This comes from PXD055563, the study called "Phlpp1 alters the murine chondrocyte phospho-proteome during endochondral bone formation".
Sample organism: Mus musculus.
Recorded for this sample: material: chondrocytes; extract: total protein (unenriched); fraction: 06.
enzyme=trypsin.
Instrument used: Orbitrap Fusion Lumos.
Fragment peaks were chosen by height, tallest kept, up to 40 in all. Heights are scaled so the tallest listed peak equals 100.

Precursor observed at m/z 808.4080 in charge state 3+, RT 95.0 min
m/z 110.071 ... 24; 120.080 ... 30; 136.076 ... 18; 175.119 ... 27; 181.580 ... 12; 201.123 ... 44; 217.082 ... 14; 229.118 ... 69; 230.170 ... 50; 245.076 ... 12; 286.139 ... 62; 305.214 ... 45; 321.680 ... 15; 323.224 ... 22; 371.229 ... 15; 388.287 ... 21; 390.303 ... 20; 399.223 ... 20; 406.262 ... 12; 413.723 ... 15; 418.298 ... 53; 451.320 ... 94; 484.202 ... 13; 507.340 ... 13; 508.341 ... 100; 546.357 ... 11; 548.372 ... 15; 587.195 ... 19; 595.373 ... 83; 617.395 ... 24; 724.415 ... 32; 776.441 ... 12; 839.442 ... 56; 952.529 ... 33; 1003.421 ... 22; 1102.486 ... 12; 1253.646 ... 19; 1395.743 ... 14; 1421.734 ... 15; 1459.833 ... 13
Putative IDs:
  DLGLSESGEDVNAAILDESGK[+304.2071] | very high
PTMs: a TMTpro tag on K21 | Chemical formula: C95[13C]7H168N24[15N]2O41 | Error: -0.6 ppm | Explained intensity: 59% | Cleavages seen: 11 of 20 | Source protein: Protein disulfide-isomerase A4 (Pdia4, P08003) | Neutral mass: 2422.202 Da | Order taken from the database: D1-L2, S5-D10, N12-I15
Peak assignments: 451.320 (y1), 508.341 (y2), 595.373 (y3), 724.415 (y4), 839.442 (y5), 952.529 (y6), 229.118 (b2), 286.139 (b3), 399.223 (b4), 1003.421 (b10), 1102.486 (b11), 201.123 (a2), 371.229 (a4), 217.082 (int. SE), 245.076 (int. ED), 305.214 (whole tag)